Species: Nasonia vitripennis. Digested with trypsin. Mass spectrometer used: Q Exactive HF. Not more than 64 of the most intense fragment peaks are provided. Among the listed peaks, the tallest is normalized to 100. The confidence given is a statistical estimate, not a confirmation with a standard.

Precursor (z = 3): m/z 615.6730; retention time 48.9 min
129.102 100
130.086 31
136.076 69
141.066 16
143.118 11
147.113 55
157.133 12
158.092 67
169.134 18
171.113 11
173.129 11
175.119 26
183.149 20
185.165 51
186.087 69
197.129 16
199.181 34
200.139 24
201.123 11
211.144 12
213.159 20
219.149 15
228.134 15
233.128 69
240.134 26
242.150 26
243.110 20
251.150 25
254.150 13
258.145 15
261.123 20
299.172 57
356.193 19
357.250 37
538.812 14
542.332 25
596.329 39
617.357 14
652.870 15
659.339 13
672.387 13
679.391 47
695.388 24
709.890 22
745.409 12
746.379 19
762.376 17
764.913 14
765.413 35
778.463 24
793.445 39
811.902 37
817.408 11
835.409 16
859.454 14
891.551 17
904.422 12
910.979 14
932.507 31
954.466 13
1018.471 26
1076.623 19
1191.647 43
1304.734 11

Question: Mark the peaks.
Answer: {"y1-H2O": 129.10, "y1-NH3": 130.09, "y1": 147.11, "a2": 158.09, "b2": 186.09, "b3": 299.17, "int IQN": 356.19, "y3": 357.25, "y10++": 538.81, "y5": 542.33, "y11++": 596.33, "y12++": 652.87, "y6": 679.39, "y13++": 709.89, "y14-NH3++": 765.41, "y7": 778.46, "y8": 891.55, "b9": 954.47, "y10": 1076.62, "y11": 1191.65, "y12": 1304.73}

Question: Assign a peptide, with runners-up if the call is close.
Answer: NAIQNLN[+0.9840]GQLVHGQPIK - 99%